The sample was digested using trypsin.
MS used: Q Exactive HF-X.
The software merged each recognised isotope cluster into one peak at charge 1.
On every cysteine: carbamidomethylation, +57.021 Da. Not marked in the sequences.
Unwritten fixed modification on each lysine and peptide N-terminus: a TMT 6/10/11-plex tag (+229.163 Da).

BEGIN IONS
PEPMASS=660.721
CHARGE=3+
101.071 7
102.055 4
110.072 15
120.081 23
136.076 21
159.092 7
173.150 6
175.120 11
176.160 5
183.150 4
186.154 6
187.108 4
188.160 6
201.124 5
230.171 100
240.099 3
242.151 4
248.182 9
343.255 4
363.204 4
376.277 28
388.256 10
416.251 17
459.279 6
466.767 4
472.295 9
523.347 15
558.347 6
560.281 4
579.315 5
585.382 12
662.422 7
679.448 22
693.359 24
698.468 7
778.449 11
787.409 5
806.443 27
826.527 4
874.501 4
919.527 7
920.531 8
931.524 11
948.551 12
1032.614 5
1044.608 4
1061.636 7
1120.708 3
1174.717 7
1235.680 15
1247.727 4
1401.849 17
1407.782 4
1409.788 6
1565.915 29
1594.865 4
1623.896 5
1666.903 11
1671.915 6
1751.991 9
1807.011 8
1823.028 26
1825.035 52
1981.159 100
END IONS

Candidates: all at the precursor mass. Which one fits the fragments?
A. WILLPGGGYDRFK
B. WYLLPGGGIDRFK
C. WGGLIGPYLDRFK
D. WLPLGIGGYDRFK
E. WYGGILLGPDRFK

Option E. Matched fragment ions of the b and y series: 4 for A, 6 for B, 4 for C, 4 for D and 13 for E.

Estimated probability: 0.99
Ion assignments: 120.081 imm. F, 136.076 imm. Y, 159.092 imm. W, 230.171 cleaved tag, 376.277 y1, 388.256 a1, 416.251 b1, 523.347 y2, 579.315 b2, 662.422 y3-NH3, 679.448 y3, 693.359 b4, 778.449 a5, 806.443 b5, 874.501 y5-NH3, 919.527 b6, 931.524 y6-NH3, 948.551 y6, 1032.614 b7, 1044.608 y7-NH3, 1061.636 y7, 1174.717 y8, 1401.849 y11